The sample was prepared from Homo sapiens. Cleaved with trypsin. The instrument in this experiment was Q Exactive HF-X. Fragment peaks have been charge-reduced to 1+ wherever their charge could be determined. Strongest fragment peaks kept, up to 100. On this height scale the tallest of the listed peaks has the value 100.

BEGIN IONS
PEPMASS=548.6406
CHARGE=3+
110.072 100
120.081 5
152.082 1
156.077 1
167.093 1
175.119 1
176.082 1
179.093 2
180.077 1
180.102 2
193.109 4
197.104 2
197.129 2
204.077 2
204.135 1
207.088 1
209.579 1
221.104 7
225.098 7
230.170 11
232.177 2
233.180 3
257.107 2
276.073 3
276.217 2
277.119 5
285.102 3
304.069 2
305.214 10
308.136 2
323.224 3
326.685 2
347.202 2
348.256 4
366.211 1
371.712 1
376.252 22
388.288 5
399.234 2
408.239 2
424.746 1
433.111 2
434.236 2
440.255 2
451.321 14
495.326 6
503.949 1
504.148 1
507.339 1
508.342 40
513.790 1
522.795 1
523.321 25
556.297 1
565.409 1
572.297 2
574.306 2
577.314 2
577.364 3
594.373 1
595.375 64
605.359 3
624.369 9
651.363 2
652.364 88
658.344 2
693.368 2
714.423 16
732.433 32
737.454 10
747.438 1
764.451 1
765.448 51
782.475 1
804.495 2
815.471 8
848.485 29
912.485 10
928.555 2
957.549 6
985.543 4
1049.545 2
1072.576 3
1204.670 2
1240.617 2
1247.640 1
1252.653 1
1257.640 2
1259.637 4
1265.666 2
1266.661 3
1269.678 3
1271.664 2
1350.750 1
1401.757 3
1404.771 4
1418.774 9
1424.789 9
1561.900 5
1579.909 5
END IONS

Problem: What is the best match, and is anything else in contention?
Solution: (+304.21)-AFELM(+15.99)HSGK(+304.21) (prob. 99%)

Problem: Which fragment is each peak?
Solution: 451.321 is y1, 508.342 is y2, 595.375 is y3, 732.433 is y4, 376.252 is b1, 523.321 is b2, 652.364 is b3, 765.448 is b4, 912.485 is b5, 1049.545 is b6, 577.364 is y3-H2O, 714.423 is y4-H2O, 815.471 is y5-CH4SO, 928.555 is y6-CH4SO, 1204.670 is y8-CH4SO, 747.438 is b4-H2O, 848.485 is b5-CH4SO, 985.543 is b6-CH4SO, 1072.576 is b7-CH4SO, 348.256 is a1, 495.326 is a2, 624.369 is a3, 737.454 is a4, 197.104 is int(HS-CO), 207.088 is int(HS-H2O), 225.098 is int(HS), 257.107 is int(M(+15.99)H-CO), 277.119 is int(FE), 285.102 is int(M(+15.99)H), 110.072 is H immonium, 120.081 is F immonium, 305.214 is cleaved tag